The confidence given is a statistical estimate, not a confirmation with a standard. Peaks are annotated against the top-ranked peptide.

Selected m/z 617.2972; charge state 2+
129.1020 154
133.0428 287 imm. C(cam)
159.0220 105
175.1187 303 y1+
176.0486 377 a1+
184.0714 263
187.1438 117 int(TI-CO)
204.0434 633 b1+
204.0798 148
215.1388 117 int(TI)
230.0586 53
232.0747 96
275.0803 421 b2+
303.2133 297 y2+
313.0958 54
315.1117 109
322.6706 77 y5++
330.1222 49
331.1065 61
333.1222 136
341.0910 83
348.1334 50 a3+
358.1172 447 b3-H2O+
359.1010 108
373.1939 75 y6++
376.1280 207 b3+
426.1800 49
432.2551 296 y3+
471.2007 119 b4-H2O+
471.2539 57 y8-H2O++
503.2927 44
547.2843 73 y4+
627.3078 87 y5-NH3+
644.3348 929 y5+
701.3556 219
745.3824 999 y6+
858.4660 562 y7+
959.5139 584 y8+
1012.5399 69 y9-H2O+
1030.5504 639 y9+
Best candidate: (carb)-C(cam)ATITPDEKR, probability 99%
PTMs: carbamylation on the N-terminus and carbamidomethylation on C1
Formula: C49H84N16O19S
Calculated monoisotopic mass: 1232.5819 Da
Precursor mass error: -1.7 ppm
Intensity explained: 82%
Backbone bonds with an ion: 9 of 9
Protein match: Isocitrate dehydrogenase [NADP] cytoplasmic (IDH1, O75874)
Organism: Homo sapiens
Precursor neutral mass: 1232.580 Da
Stretches of unproven order: none

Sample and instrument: Source organism: Homo sapiens. Sample details: clinical group: histologically normal; time: fetal; material: testis; extract: basic reversed-phase peptide fractionation; method: basic reversed-phase fractionation, LTQ Orbitrap Elite; fraction: 04. Digested with trypsin. MS2 fragmentation method: HCD.